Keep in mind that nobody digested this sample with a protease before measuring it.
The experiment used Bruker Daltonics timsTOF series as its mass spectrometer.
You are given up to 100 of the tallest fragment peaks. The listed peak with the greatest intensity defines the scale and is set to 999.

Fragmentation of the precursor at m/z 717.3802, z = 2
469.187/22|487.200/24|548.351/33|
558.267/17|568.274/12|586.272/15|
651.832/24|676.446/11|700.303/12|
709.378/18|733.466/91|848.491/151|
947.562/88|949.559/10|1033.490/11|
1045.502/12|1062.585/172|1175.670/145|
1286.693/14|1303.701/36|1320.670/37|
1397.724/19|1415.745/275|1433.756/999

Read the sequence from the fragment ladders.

The neutral mass is 1432.746 Da for the 2+ precursor at m/z 717.3802.

The y-ion series, read from the C-terminus, with a start of 19.018 (water plus a proton):
y? 548.351: +529.333 = a stretch that the mass alone does not identify
y? 676.446: +128.095 = K
y? 733.466: +57.020 = G
y? 848.491: +115.025 = D
y? 947.562: +99.071 = V
y? 1062.585: +115.023 = D
y? 1175.670: +113.085 = L/I
Subtract the last y ion from the whole peptide (MH+): 258.08 = a mass that would fit E + E

b fragments, read from the N-terminus, starting with one proton (1.007):
b? 487.200: +486.193 = a stretch that the mass alone does not identify
b? 586.272: +99.072 = V

From these steps alone: [258.08]LDVDGK[529.333]. I and L are not distinguished.

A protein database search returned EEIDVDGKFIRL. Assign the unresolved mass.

EE weighs 258.085, for the gap of 258.08.
FIRL weighs 529.338, for the gap of 529.333.
The peptide's calculated mass is 1432.756 Da.

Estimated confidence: very high, 99%
Fragment ions: 548.351 -> y4, 676.446 -> y5, 733.466 -> y6, 848.491 -> y7, 947.562 -> y8, 1062.585 -> y9, 1175.670 -> y10, 487.200 -> b4, 586.272 -> b5, 651.832 -> b11^2, 1286.693 -> y11-H2O, 469.187 -> b4-H2O, 558.267 -> a5, 1433.756 -> prec